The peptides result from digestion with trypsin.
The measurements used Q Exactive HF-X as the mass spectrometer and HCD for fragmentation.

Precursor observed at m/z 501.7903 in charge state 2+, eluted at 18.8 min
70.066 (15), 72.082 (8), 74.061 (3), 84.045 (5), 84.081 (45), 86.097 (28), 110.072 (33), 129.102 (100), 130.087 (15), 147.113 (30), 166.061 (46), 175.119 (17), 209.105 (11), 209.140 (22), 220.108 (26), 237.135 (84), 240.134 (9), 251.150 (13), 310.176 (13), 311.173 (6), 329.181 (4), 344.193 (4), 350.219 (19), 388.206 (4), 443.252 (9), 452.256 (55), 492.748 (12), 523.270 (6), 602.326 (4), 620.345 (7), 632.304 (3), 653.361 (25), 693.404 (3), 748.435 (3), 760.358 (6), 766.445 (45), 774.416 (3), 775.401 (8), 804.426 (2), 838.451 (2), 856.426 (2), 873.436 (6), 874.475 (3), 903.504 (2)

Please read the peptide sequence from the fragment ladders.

The precursor ion (m/z 501.7903, charge 2+) has a neutral mass of 1001.566 Da.

y series, read from the C-terminus, beginning at water plus a proton (19.018):
y1 147.113: +128.095 = K
y2 310.176: +163.063 = Y
y 653.361: +343.185 = a gap of unknown composition
y 766.445: +113.084 = L/I
y 903.504: +137.059 = H
Last y ion to MH+: 99.07 = V

b ions: N-terminus first, starting mass one proton (1.007):
b2 237.135: +236.128 = a mass that would fit H + V
b3 350.219: +113.084 = L/I
b 693.404: +343.185 = a gap of unknown composition
From: last b ion; to: whole peptide (MH+ - H2O); difference: 291.16 = a mass that would fit K + Y

Together the steps give VHL[343.185]YK, with each open stretch written as its mass. L is written for L/I.

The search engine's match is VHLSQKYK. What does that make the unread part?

343.185: SQK, 343.186 by calculation
Whole peptide: calculated 1001.566 Da, measured 1001.566.

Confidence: very high, 99%
Peak assignments:
imm(V) 72.08
imm(Q-NH3) 84.05
imm(K-NH3) 84.08
imm(L/I) 86.10
imm(H) 110.07
y1-H2O 129.10
y1-NH3 130.09
y1 147.11
a2 209.14
b2 237.14
internal-HL 251.15
y2 310.18
internal-LSQ-H2O 311.17
internal-LSQ 329.18
internal-SQK 344.19
b3 350.22
y7-H2O++ 443.25
y7++ 452.26
y5 653.36
b6 693.40
y6-H2O 748.44
y6 766.45
b7-H2O 838.45
y7 903.50